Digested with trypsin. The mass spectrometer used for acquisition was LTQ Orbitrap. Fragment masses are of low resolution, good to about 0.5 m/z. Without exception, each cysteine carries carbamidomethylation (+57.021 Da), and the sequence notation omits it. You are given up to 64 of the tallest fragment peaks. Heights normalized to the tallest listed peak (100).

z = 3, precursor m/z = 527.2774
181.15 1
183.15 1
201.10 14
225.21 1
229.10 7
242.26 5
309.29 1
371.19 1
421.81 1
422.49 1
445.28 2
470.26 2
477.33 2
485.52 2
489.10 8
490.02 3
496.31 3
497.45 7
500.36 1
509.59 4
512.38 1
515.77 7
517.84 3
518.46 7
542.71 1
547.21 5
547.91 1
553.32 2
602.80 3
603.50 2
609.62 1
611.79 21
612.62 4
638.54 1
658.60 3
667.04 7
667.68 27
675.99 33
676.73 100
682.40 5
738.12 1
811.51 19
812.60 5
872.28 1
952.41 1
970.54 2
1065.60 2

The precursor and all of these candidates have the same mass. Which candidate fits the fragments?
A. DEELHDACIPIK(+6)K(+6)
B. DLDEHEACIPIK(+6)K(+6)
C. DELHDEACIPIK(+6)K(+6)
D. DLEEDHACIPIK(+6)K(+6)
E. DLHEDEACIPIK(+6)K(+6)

It is D, DLEEDHACIPIK(+6)K(+6). Matched fragment ions of the b and y series: 7 for A, 7 for B, 6 for C, 10 for D and 8 for E.

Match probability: 0.99
Identified fragments: 201.10 (a2), 229.10 (b2), 489.10 (y12 3+), 497.45 (y4), 547.21 (y9 2+), 602.80 (y10-H2O 2+), 611.79 (y10 2+), 667.68 (y11-H2O 2+ or y11-NH3 2+), 676.73 (y11 2+), 970.54 (b8)